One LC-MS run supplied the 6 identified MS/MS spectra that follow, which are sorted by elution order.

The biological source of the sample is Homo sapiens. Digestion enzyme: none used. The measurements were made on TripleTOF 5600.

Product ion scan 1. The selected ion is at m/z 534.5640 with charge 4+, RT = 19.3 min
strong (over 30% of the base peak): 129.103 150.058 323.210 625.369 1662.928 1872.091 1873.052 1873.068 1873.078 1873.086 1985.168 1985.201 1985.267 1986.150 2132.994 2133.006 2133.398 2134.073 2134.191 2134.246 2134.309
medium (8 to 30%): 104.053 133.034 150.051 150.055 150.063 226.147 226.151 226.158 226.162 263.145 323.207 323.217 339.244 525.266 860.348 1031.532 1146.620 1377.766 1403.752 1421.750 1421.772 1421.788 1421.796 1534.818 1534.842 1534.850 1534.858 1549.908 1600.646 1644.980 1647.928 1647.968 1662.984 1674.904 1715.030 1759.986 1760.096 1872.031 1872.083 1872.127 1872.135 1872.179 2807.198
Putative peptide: LPKPPKPVSKMRMATPLLM (very likely)
Mods: none | Error: +3.6 ppm | Share of listed intensity explained: 17% | Species: Homo sapiens | Observed mass: 2134.227 Da
Identified fragments:
y1+	150.058
y2+	263.145
y12+	1377.766
b3+	339.244
b15+	1662.928
b16+	1759.986
b17+	1873.086
b18+	1986.150
Imm-M	104.053

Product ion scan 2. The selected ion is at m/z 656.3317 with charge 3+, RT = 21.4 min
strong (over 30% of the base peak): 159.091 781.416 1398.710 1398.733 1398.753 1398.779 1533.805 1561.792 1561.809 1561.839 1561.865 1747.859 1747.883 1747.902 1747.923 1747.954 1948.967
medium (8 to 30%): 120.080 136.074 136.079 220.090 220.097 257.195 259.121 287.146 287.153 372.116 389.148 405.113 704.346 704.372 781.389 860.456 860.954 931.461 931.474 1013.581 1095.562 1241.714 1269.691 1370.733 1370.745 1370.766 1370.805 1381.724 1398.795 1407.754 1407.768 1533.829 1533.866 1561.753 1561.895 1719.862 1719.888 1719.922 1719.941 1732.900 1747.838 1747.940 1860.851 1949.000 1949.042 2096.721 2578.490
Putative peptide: FRAVTELGRPAAEYWNS (very likely)
Mods: none | Error: +1.8 ppm | Share of listed intensity explained: 31% | Species: Homo sapiens | Observed mass: 1965.973 Da
Identified fragments:
y2+	220.090
b6+	704.372
b12+	1269.691
b13+	1398.753
b14+	1561.809
b14++	781.416
b15+	1747.883
b16++	931.474
y3-NH3+	389.148
b2-NH3+	287.153
b13-NH3+	1381.724
a12+	1241.714
a13+	1370.745
a14+	1533.805
a15+	1719.888
Imm-F	120.080
Imm-Y	136.074
Imm-W	159.091

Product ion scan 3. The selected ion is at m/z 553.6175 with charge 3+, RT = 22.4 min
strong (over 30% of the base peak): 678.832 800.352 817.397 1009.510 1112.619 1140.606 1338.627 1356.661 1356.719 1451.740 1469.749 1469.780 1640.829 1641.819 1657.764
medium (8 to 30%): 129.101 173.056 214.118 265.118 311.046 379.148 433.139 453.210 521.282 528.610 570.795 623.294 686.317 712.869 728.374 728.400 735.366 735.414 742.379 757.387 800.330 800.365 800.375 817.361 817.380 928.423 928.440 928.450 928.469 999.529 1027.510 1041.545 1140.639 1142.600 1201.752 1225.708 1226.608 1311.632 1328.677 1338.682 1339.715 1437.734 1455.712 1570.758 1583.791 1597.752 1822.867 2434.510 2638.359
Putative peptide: ADDDRLNKVISELNG (near certain)
Mods: none | Error: +2.1 ppm | Share of listed intensity explained: 39% | Species: Homo sapiens | Observed mass: 1657.831 Da
Identified fragments:
b6+	686.317
b7+	800.352
b8+	928.450
b9+	1027.510
b10+	1140.606
b10++	570.795
b12+	1356.661
b12++	678.832
b13+	1469.749
b13++	735.366
b14+	1583.791
y2-NH3+	173.056
y11-NH3+	1225.708
y12-H2O+	1339.715
y13-NH3+	1455.712
y13-NH3++	728.374
y14-NH3+	1570.758
b9-H2O+	1009.510
b12-H2O+	1338.682
b13-H2O+	1451.740
a12+	1328.677

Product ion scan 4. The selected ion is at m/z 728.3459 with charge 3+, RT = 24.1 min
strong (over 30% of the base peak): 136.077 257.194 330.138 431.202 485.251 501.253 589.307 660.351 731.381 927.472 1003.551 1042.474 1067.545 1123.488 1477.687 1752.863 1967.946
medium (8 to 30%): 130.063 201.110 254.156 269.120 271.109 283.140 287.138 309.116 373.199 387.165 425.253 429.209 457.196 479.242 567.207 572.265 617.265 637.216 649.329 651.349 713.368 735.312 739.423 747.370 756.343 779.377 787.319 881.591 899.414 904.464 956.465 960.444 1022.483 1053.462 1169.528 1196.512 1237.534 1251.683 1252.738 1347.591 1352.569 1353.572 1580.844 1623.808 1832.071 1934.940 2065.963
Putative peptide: VDDTQFVRFDNDAASPRMV (very likely)
Mods: none | Error: +2.1 ppm | Share of listed intensity explained: 21% | Species: Homo sapiens | Observed mass: 2182.016 Da
Identified fragments:
y5+	589.307
y6+	660.351
y7+	731.381
y9+	960.444
y15+	1752.863
y18++	1042.474
b18+	2065.963
y4-NH3+	485.251
y7-H2O+	713.368

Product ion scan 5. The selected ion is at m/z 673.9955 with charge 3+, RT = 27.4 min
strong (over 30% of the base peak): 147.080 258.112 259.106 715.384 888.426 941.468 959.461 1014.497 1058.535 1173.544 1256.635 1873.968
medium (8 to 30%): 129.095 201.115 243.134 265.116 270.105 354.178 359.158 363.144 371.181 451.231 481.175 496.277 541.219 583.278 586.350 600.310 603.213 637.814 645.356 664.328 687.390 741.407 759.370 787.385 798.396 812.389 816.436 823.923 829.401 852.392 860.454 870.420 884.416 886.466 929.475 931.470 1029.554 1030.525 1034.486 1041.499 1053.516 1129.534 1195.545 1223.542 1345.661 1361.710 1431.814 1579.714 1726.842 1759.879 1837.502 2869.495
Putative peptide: EDLRSWTAVDTAAQISEQ (very likely)
Mods: none | Error: +5.0 ppm | Share of listed intensity explained: 40% | Species: Homo sapiens | Observed mass: 2018.965 Da
Identified fragments:
y1+	147.080
y3+	363.144
b6+	787.385
b7+	888.426
b8+	959.461
b9+	1058.535
b10+	1173.544
b11++	637.814
b12+	1345.661
b15++	829.401
y2-H2O+	258.112
b5-H2O+	583.278
b7-H2O+	870.420
b8-H2O+	941.468
b9-NH3+	1041.499
b12-H2O++	664.328
b16-H2O+	1726.842
a8+	931.470
int(DTAA)	359.158

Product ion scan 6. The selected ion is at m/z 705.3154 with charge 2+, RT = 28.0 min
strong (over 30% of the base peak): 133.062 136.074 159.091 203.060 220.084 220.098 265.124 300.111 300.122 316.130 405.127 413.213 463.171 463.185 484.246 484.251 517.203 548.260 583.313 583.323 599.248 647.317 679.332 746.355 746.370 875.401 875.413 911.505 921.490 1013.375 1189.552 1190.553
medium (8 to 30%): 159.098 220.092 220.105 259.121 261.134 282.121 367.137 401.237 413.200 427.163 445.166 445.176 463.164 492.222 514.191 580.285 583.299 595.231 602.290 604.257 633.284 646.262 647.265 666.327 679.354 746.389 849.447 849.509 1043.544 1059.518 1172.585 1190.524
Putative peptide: YPSDIAVEWESN (very likely)
Mods: none | Error: +1.1 ppm | Share of listed intensity explained: 19% | Observed mass: 1408.616 Da
Identified fragments:
y1+	133.062
y2+	220.092
b4+	463.185
b7+	746.370
b8+	875.413
b10+	1190.524
y4-H2O+	517.203
b4-H2O+	445.176
Imm-Y	136.074
Imm-W	159.091